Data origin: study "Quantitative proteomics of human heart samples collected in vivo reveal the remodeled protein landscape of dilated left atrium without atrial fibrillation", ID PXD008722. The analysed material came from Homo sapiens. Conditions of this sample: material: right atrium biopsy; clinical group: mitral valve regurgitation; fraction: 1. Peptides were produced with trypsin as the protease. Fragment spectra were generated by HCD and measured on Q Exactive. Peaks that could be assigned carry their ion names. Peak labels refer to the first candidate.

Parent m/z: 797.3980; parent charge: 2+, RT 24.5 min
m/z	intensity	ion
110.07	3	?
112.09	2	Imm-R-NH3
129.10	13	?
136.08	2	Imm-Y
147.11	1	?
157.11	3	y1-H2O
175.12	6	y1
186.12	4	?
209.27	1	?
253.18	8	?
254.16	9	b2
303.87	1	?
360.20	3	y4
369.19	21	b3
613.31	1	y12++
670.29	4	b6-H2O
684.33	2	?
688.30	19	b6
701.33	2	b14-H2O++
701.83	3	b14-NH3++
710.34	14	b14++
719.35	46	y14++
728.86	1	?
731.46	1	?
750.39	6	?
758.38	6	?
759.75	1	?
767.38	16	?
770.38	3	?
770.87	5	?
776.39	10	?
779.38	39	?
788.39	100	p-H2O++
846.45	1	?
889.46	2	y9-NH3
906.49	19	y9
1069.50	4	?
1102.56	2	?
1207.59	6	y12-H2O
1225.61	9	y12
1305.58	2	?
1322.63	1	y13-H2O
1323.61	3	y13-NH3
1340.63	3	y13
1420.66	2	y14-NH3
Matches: {"RPDGFDGLGYRGGAR": "fairly confident"}
Mods: none | Calculated mass: 1592.7808 Da | Error: +0.4 ppm | Cleavages seen: 6 of 14 | Protein's organism: Homo sapiens